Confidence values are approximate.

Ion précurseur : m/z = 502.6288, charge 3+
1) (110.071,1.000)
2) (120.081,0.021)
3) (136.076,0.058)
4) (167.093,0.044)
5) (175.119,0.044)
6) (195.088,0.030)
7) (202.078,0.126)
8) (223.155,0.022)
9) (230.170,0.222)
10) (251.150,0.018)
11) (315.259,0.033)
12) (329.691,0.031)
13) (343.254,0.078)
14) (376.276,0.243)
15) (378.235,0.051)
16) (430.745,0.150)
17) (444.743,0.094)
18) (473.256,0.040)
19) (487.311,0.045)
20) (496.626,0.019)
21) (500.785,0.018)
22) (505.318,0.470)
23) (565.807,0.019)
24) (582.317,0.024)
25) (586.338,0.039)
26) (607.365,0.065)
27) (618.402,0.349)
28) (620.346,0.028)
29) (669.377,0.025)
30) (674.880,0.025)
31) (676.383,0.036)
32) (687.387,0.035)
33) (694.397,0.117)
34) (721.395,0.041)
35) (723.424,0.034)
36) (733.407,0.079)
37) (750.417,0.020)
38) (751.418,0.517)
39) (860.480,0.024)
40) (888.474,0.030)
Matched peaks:
y1 +K(+229.16)	376.28
y2 +E	505.32
y3 +L	618.40
y4²⁺ +H	378.24
y7²⁺ +TSG	500.79
y8²⁺ +Y	582.32
b1 +(+229.16)-I	343.25
b3 +YT	607.37
b4 +S	694.40
b5 +G	751.42
b6 +H	888.47
b6²⁺	444.74
b8²⁺ +LE	565.81
y2-H2O	487.31
b4-H2O	676.38
b5-H2O	733.41
a1	315.26
a5	723.42
a6	860.48
parent-H2O³⁺	496.63
int GH-CO	167.09
int GH	195.09
int HL-CO	223.16
int HL	251.15
H immonium	110.07
Y immonium	136.08
intact tag	230.17
Proposed peptide: (+229.16)-IYTSGHLEK(+229.16)
P(correct): 99%
Elemental formula: C63[13C]8H114N14[15N]2O19 | Monoisotopic mass: 1504.8655 Da | Explained intensity: 86% | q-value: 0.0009 | Measured neutral mass: 1504.865 Da | Stretches of unproven order: none

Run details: This one is from Chryseobacterium sp. P567. The sample: strain: WX1; material: cells; time: 24 h; medium: doxycycline degradation medium. Enzyme used for proteolysis: trypsin. Data were collected with HCD fragmentation on Orbitrap Exploris 480.